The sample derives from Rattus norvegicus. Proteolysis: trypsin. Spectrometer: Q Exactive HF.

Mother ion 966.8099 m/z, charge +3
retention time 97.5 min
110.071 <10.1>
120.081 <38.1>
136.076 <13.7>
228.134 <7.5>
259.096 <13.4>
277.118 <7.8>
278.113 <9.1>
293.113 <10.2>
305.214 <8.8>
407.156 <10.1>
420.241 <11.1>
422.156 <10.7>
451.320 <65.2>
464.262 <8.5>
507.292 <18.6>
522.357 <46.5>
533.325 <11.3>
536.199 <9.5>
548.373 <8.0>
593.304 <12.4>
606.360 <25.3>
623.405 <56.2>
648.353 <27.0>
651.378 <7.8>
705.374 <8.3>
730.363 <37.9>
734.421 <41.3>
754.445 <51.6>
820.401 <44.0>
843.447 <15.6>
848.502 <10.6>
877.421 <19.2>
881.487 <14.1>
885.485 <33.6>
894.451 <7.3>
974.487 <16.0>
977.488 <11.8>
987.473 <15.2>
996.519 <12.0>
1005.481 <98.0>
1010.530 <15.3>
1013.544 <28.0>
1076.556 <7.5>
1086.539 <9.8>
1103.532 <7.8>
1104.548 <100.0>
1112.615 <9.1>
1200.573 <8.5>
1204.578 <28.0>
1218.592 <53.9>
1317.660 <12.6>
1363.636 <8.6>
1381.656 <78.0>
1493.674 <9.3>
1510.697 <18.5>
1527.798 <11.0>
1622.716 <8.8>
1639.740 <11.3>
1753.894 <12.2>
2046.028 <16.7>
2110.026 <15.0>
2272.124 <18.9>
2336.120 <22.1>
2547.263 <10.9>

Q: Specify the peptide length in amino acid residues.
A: Peptide length = 20 residues.

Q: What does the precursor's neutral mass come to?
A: Take the m/z, subtract 1.00728, multiply what remains by 3, and you get 2897.408 Da.

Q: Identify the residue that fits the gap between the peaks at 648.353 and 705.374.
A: The peaks are 57.021 apart, matching glycine (G) with residue mass 57.021.

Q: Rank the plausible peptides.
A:
  (tmtpro)-DIDGDGQVNYEEFVQMMTAK(tmtpro): almost certain, 99%

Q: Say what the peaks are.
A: 120.081 [imm. F], 136.076 [imm. Y], 228.134 [internal QV], 277.118 [internal EF], 278.113 [internal NY], 293.113 [internal YE], 305.214 [intact tag], 407.156 [internal NYE], 420.241 [b1], 422.156 [internal YEE], 451.320 [y1], 522.357 [y2], 533.325 [b2], 536.199 [internal NYEE], 623.405 [y3], 648.353 [b3], 705.374 [b4], 754.445 [y4], 820.401 [b5], 877.421 [b6], 885.485 [y5], 977.488 [a7], 987.473 [b7-H2O], 996.519 [y6-NH3], 1005.481 [b7], 1013.544 [y6], 1076.556 [a8], 1086.539 [b8-H2O], 1104.548 [b8], 1112.615 [y7], 1200.573 [b9-H2O], 1218.592 [b9], 1363.636 [b10-H2O], 1381.656 [b10], 1493.674 [b11-NH3], 1510.697 [b11], 1622.716 [b12-NH3], 1639.740 [b12]

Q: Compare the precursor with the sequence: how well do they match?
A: Computed m/z 966.8097, giving +0.2 ppm error.

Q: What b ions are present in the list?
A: b1, b2, b3, b4, b5, b6, b7, b8, b9, b10, b11 and b12.

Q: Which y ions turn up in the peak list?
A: y1, y2, y3, y4, y5, y6 and y7.